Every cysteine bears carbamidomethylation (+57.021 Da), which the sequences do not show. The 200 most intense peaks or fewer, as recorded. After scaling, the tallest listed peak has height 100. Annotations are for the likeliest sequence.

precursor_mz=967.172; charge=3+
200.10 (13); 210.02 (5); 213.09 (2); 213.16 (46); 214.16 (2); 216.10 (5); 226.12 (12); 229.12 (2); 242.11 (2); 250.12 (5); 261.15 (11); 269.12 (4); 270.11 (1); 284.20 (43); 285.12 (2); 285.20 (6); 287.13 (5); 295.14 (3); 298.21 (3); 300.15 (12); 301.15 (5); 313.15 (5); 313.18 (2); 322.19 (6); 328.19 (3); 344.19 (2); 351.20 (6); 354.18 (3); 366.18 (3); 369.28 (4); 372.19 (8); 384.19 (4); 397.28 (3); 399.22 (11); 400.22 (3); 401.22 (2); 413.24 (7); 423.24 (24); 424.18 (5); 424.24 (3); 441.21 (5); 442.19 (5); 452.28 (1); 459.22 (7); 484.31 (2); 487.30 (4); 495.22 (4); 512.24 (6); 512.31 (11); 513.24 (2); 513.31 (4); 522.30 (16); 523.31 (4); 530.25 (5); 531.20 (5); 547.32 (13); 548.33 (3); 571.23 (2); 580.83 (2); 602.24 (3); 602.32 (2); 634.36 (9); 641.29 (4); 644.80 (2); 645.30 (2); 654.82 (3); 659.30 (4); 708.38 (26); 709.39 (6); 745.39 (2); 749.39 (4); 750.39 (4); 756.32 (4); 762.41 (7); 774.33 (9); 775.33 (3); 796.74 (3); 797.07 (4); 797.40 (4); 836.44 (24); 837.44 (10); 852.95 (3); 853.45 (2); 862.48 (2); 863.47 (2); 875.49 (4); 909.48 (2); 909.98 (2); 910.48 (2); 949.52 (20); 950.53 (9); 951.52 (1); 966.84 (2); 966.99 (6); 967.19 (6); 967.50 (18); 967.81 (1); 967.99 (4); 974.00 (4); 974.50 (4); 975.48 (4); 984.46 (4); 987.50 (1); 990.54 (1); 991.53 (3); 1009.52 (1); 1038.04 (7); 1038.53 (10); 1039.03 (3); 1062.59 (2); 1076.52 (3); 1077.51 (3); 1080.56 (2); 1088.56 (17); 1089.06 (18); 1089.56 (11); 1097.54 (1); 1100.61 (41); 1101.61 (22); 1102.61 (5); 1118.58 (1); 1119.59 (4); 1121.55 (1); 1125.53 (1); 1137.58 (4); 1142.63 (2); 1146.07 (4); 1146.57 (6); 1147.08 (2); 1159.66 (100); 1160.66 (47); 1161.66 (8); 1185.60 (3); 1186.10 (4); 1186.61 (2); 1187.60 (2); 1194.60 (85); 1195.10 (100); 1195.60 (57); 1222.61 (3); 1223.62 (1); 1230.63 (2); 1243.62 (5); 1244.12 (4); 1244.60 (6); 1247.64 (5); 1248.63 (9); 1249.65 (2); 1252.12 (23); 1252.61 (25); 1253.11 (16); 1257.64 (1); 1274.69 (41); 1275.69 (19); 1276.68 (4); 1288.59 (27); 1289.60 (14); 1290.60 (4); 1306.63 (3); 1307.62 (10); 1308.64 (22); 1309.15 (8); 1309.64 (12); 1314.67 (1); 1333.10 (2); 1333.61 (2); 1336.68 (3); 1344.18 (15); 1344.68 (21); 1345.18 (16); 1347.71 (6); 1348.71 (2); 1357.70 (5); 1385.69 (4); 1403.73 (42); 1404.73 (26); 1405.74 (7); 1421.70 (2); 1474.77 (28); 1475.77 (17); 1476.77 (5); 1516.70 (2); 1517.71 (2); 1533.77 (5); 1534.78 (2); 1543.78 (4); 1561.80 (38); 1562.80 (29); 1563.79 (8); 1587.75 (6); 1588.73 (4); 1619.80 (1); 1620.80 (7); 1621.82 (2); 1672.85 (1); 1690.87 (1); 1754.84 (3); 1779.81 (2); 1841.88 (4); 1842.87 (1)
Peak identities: {"351.20": "y3", "547.32": "y5", "634.36": "y6", "762.41": "y7", "875.49": "y8", "1100.61": "y10", "852.95": "y14++", "909.48": "y15++", "974.00": "y16++", "1009.52": "y17++", "1038.04": "y18++", "1088.56": "y19++", "1146.07": "y20++", "1194.60": "y21++", "1252.12": "y22++", "1308.64": "y23++", "1344.18": "y24++", "213.16": "b2", "284.20": "b3", "397.28": "b4", "512.31": "b5", "745.39": "y7-NH3", "1137.58": "y20-NH3++", "1185.60": "y21-H2O++", "1243.62": "y22-NH3++", "369.28": "a4", "484.31": "a5", "295.14": "int(QSP-H2O)", "298.21": "int(LAL)", "300.15": "int(ALD)", "313.15": "int(QSP)", "401.22": "int(PVGF)", "413.24": "int(LALD)", "442.19": "int(PDTGA)", "214.16": "b2 iso1", "285.20": "b3 iso1", "513.31": "b5 iso1", "548.33": "y5 iso1", "909.98": "y15++ iso1", "910.48": "y15++ iso2", "974.50": "y16++ iso1", "1089.06": "y19++ iso1", "1089.56": "y19++ iso2", "1101.61": "y10 iso1", "1102.61": "y10 iso2", "1146.57": "y20++ iso1", "1147.08": "y20++ iso2", "1186.10": "y21-H2O++ iso1", "1186.61": "y21-H2O++ iso2", "1195.10": "y21++ iso1", "1195.60": "y21++ iso2", "1244.12": "y22-NH3++ iso1", "1252.61": "y22++ iso1", "1253.11": "y22++ iso2", "1344.68": "y24++ iso1", "1345.18": "y24++ iso2"}
What it could be: {"VLALDPDTGAEIWRFDPQIQSPVGFK": 0.99}
Theoretical neutral mass: 2898.4916 Da | Share of listed intensity explained: 42% | Backbone bonds with an ion: 17 of 25 | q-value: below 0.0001 | Source protein: Glucose dehydrogenase (gcd, Q9I1I5) | Stretches of unproven order: V1-L2, W13-D16, P17-Q18, P22-V23, G24-K26

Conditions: The sample originates from Pseudomonas aeruginosa PAO1. The sample: strain: PAO1; material: cell lysate; medium: iron-starvation medium. Proteins were proteolysed with trypsin. The instrument was Q Exactive.